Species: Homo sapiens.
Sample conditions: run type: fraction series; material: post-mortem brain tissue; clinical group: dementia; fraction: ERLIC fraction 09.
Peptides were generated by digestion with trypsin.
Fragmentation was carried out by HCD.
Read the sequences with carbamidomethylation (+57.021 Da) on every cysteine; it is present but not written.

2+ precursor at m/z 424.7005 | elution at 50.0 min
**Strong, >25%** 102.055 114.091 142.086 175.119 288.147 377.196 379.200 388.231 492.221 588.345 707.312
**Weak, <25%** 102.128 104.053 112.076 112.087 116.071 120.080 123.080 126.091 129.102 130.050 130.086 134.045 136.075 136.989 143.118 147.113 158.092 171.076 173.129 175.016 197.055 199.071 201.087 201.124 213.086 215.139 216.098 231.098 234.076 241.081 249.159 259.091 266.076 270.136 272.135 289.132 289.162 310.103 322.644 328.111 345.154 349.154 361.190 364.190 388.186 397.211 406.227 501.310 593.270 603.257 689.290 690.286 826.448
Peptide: [Acetyl]-VNTDAMR 99%
Modifications: acetylation on the N-terminus
Formula: C33H57N11O13S
Calculated monoisotopic mass: 847.3858 Da
Error: +0.8 ppm
From protein: Neurofilament heavy polypeptide (NEFH, P12036)
Location: 306-312
Neutral mass: 847.386 Da
Order not fixed by the main ion series: A5-M6
Ion assignments: 104.05 -> Imm-M, 112.09 -> Imm-R-NH3, 114.09 -> a1+, 142.09 -> b1+, 158.09 -> y1-NH3+, 175.12 -> y1+, 288.15 -> y2-H2O+, 289.13 -> y2-NH3+, 345.15 -> y6-H2O++, 377.20 -> y3+, 492.22 -> y4+, 593.27 -> y5+, 690.29 -> y6-NH3+, 707.31 -> y6+